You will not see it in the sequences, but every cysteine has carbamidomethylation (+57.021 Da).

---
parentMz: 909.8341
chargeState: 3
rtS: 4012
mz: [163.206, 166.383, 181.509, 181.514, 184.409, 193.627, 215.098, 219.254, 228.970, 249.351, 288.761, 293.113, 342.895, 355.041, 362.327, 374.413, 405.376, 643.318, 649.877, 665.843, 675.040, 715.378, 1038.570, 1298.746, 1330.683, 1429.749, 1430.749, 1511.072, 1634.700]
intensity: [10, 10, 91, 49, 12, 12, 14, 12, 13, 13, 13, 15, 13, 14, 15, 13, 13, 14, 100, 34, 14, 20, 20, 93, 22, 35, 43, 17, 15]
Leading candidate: LRGGELPPFAYEVPPSLSAFTPLLR, probability 60%
Ion assignments: [(649.877, "y12^2+"), (1298.746, "y12"), (1430.749, "b13 13C"), (1429.749, "b13"), (665.843, "b12^2+"), (1330.683, "b12"), (715.378, "b13^2+"), (1038.570, "b10"), (293.113, "internal-YE")]

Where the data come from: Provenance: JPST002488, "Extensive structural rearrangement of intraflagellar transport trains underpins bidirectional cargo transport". The origin of the sample is Chlamydomonas reinhardtii. The sample: strain: CC-4422 (dhc1b-3, mt+); genotype: dhc1b-3 temperature-sensitive dynein-2 heavy chain mutant; material: cilia; treatment: 34 °C for 10 hours, in situ DSSO cross-linking; medium: Tris-acetate-phosphate (TAP); extract: DSSO cross-linked peptides, size exclusion chromatography fraction; fraction: SEC A4. The protein sample was treated with trypsin for digestion. The data come from Orbitrap Eclipse.